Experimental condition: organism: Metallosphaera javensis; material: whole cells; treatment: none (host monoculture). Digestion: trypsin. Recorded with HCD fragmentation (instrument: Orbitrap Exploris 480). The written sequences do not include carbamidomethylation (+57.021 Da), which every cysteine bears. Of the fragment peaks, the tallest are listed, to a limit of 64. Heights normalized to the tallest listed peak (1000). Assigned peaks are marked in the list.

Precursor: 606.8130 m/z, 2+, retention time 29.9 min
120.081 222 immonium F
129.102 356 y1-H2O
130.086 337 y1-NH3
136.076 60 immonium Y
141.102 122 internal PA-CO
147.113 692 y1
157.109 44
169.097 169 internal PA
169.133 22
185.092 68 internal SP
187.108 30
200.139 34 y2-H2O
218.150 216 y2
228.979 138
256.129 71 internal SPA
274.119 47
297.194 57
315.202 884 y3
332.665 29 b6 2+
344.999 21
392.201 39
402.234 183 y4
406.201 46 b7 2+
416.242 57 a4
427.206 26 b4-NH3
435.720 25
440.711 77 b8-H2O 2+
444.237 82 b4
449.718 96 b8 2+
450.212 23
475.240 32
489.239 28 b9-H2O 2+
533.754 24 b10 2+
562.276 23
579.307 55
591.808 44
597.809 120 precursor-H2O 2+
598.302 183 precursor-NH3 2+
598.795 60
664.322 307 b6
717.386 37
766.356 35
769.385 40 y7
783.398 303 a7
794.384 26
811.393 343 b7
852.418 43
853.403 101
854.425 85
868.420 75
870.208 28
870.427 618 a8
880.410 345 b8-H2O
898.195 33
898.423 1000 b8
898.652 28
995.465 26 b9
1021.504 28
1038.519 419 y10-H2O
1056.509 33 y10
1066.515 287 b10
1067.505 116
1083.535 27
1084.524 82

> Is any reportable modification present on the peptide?
Nope.

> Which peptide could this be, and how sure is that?
RMGVYGFSPAK [99%]

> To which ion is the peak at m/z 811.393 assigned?
The peak at m/z 811.393 is the ion b7, which here means the first 7 residues (RMGVYGF), charge 1+.

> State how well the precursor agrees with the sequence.
Since the calculated m/z is 606.8133, the error works out to -0.5 ppm.